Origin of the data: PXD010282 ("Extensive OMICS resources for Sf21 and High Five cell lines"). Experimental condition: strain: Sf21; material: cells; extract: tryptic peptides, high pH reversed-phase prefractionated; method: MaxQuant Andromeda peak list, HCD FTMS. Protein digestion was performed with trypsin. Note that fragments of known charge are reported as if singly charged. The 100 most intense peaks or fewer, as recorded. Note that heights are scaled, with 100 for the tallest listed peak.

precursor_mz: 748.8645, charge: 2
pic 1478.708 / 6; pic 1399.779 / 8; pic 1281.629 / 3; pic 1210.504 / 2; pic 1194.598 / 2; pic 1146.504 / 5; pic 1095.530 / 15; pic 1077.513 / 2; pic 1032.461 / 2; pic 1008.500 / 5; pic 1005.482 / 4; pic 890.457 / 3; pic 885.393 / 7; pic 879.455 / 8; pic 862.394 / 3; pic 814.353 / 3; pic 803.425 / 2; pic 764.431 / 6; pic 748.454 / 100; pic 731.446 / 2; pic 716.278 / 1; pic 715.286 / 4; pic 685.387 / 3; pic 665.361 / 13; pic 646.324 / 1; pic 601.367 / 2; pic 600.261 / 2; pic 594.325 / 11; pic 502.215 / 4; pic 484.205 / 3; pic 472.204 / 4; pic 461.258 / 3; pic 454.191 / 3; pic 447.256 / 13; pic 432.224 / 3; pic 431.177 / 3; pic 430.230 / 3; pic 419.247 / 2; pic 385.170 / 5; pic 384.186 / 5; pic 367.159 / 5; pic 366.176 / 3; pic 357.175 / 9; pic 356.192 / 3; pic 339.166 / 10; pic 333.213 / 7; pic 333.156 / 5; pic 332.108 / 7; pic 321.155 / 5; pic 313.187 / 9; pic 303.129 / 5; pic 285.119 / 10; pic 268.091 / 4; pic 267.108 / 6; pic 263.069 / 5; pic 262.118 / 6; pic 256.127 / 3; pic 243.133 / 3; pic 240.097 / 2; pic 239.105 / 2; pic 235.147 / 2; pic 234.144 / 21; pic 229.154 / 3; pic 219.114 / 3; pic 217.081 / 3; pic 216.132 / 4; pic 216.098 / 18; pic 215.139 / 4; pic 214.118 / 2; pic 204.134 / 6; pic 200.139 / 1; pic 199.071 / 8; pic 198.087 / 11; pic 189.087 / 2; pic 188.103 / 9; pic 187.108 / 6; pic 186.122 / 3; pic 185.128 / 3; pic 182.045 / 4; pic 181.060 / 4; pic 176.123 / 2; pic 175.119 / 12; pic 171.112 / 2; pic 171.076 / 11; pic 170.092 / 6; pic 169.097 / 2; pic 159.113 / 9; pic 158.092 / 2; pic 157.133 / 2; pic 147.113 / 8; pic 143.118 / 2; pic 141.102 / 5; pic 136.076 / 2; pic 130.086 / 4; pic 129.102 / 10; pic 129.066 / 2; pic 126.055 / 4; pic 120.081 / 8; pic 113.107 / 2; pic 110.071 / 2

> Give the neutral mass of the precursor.
(m/z − 1.00728) × 2 = 1495.714 Da.

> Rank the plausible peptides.
* QSSVSEDVAFNVSK - 99%

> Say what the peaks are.
147.113 y1+ | 234.144 y2+ | 333.213 y3+ | 447.256 y4+ | 594.325 y5+ | 665.361 y6+ | 764.431 y7+ | 879.455 y8+ | 1008.500 y9+ | 1095.530 y10+ | 1194.598 y11+ | 1281.629 y12+ | 216.098 b2+ | 303.129 b3+ | 129.102 y1-H2O+ | 130.086 y1-NH3+ | 216.132 y2-H2O+ | 430.230 y4-NH3+ | 1077.513 y10-H2O+ | 198.087 b2-H2O+ | 199.071 b2-NH3+ | 285.119 b3-H2O+ | 384.186 b4-H2O+ | 385.170 b4-NH3+ | 472.204 b5-NH3+ | 600.261 b6-H2O+ | 715.286 b7-H2O+ | 716.278 b7-NH3+ | 814.353 b8-H2O+ | 885.393 b9-H2O+ | 1032.461 b10-H2O+ | 1146.504 b11-H2O+ | 188.103 a2+ | 143.118 int. VA-CO | 159.113 int. SV-CO | 169.097 int. SV-H2O | 171.112 int. VA | 186.122 int. NV-CO | 187.108 int. SV | 189.087 int. SE-CO | 214.118 int. NV | 217.081 int. SE | 219.114 int. AF | 262.118 int. FN | 332.108 int. SED | 333.156 int. AFN | 431.177 int. VSED | 432.224 int. VAFN | 120.081 F immonium | 235.147 y2+ 13C

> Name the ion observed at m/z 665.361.
The ion at m/z 665.361 is y6+, corresponding to the last 6 residues (AFNVSK), charge 1+.